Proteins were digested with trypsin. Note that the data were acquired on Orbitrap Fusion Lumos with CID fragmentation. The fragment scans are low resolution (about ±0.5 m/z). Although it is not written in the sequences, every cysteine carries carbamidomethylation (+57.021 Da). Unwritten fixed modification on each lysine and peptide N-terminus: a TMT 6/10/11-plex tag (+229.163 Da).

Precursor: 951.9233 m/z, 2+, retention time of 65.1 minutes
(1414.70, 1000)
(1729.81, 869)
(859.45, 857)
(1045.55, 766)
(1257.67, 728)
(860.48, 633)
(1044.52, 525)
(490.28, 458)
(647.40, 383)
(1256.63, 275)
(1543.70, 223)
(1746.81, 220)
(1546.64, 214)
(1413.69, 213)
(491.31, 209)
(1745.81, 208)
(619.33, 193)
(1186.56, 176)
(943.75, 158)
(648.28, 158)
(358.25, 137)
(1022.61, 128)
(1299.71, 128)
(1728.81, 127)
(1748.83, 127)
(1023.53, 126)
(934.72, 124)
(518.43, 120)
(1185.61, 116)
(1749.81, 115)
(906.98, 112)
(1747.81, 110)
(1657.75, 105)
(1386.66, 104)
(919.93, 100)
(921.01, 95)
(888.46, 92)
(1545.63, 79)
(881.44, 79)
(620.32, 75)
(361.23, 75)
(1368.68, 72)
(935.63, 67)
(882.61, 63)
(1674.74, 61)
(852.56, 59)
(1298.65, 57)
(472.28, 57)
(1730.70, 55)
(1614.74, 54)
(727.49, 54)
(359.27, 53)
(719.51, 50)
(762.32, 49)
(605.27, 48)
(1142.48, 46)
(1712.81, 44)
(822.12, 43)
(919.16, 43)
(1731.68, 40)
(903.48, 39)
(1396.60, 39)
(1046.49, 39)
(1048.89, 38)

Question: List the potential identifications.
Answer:
* QCEPDYYLDEADR (0.99)

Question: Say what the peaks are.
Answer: 361.23 y3 | 490.28 y4 | 605.27 y5 | 881.44 y7 | 1044.52 y8 | 1256.63 y10 | 1545.63 y12 | 358.25 b1 | 518.43 b2 | 647.40 b3 | 859.45 b5 | 1022.61 b6 | 1185.61 b7 | 1298.65 b8 | 1413.69 b9 | 1728.81 b12 | 472.28 y4-H2O | 1142.48 y9-NH3 | 1368.68 y11-NH3 | 727.49 b4-NH3 | 1396.60 b9-NH3 | 619.33 a3 | 943.75 precursor-NH3++ | 648.28 b3 iso1

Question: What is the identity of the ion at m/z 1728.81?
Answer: m/z 1728.81: b12, the first 12 residues (QCEPDYYLDEAD), charge 1+.

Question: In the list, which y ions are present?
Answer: y3, y4, y5, y7, y8, y10 and y12.